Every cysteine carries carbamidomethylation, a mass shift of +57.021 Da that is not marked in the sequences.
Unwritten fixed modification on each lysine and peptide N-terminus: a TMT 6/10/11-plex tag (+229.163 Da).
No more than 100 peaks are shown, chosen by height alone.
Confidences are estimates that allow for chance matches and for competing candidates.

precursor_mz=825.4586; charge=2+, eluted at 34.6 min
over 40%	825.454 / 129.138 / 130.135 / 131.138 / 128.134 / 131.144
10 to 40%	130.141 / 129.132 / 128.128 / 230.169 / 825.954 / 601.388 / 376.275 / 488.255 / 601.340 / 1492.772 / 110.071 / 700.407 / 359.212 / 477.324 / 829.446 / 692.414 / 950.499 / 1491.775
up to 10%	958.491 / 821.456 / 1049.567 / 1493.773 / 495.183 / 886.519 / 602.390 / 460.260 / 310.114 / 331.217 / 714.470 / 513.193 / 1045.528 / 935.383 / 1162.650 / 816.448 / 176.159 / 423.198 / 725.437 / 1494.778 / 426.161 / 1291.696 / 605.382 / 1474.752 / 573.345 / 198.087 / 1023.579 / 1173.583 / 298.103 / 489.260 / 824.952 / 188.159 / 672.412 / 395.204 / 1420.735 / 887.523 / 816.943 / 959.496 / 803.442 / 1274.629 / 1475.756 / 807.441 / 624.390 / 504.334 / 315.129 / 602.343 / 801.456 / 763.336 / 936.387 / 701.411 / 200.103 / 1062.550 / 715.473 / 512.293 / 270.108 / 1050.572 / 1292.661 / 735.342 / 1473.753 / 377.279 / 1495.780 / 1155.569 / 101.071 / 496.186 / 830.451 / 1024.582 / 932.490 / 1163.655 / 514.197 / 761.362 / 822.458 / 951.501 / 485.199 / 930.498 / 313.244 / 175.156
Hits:
- EELVEESQTK (prob. 0.90)
Mass error: +6.1 ppm
Bond coverage: 9 of 9
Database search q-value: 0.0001
Protein: Pseudouridine-5'-phosphatase (PUDP, Q08623)
Protein positions: 72-81
Measured neutral mass: 1648.903 Da
Peak assignments: y1 at 376.275, y2 at 477.324, y3 at 605.382, y4 at 692.414, y5 at 821.456, y6 at 950.499, y7 at 1049.567, y8 at 1162.650, y9 at 1291.696, b1 at 359.212, b2 at 488.255, b3 at 601.340, b4 at 700.407, b5 at 829.446, b6 at 958.491, b7 at 1045.528, b8 at 1173.583, b9 at 1274.629, y5-H2O at 803.442, y6-H2O at 932.490, b8-H2O at 1155.569, a1 at 331.217, a2 at 460.260, a3 at 573.345, a4 at 672.412, a5 at 801.456, a6 at 930.498, precursor-H2O++ at 816.448, precursor++ at 825.454, immonium Q at 101.071, intact tag at 230.169, reporter ion at 128.128, reporter ion at 128.134, reporter ion at 129.132, reporter ion at 129.138, reporter ion at 130.135, reporter ion at 130.141, reporter ion at 131.138, reporter ion at 131.144, y1 M+1 at 377.279, b2 M+1 at 489.260, b3 M+1 at 602.343, b4 M+1 at 701.411, precursor-H2O++ M+1 at 816.943, y5 M+1 at 822.458, precursor++ M+1 at 825.954, b5 M+1 at 830.451, y6 M+1 at 951.501, b6 M+1 at 959.496, y7 M+1 at 1050.572, y8 M+1 at 1163.655

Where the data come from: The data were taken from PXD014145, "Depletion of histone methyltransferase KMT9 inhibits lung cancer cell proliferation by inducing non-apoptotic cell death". The sample was prepared from Homo sapiens. Recorded for this sample: strain: A549; material: cells; time: 3 days after transfection; medium: DMEM with 10% fetal calf serum; mixed conditions: siControl and siKMT9alpha knock-down, 4 replicates each. The digestion used trypsin. Instrument: Q Exactive; fragmentation: HCD.